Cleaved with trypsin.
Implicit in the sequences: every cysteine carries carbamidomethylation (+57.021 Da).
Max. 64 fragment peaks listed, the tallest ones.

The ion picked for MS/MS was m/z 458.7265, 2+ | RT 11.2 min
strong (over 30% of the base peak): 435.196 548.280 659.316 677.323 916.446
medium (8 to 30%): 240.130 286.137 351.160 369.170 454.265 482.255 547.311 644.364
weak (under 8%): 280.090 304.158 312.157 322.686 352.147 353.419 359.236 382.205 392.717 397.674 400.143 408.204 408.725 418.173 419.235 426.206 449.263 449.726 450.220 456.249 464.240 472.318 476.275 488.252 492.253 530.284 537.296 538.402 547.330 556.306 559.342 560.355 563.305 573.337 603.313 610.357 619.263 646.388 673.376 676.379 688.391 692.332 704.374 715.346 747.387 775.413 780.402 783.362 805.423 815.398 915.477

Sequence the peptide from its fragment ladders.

Precursor at m/z 458.7265 and 2+, hence neutral mass 915.438 Da.

The y series goes from the C-terminus, and its starting value is water plus a proton (19.018):
y2 304.158: +285.140 = possibly E + R, or V + W
y3 435.196: +131.038 = M
y4 548.280: +113.084 = L/I
y5 677.323: +129.043 = E
y6 805.423: +128.100 = K
From the end of the y ladder to the whole peptide (MH+): 111.02 = a gap (residues unknown)

Take a proton (1.007) as the start and read the b series from the N-terminus:
b ion 240.130: +239.123 = a gap (residues unknown)
b ion 369.170: +129.040 = E
b ion 482.255: +113.085 = L/I
Final b -> MH+ less water: 416.18 = a gap (residues unknown)

These steps get as far as [gap 111.02]KELM[gap 285.140], leaving the gaps open. L is written for L/I.

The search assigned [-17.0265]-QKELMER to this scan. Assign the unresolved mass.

[-17.0265]-Q accounts for the 111.02 gap (calc. 111.032).
ER accounts for the 285.140 gap (calc. 285.144).
Calculated mass 915.448 Da; observed 915.438 Da.

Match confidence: confident
Identified fragments: b(2) at 240.130; y(2) at 304.158; b(3)-H2O at 351.160; b(3)-NH3 at 352.147; b(3) at 369.170; y(3)-NH3 at 418.173; y(3) at 435.196; prec-H2O 2+ at 449.726; prec-NH3 2+ at 450.220; b(4)-H2O at 464.240; b(4) at 482.255; y(4) at 548.280; y(5)-H2O at 659.316; y(5) at 677.323; y(6) at 805.423; prec at 916.446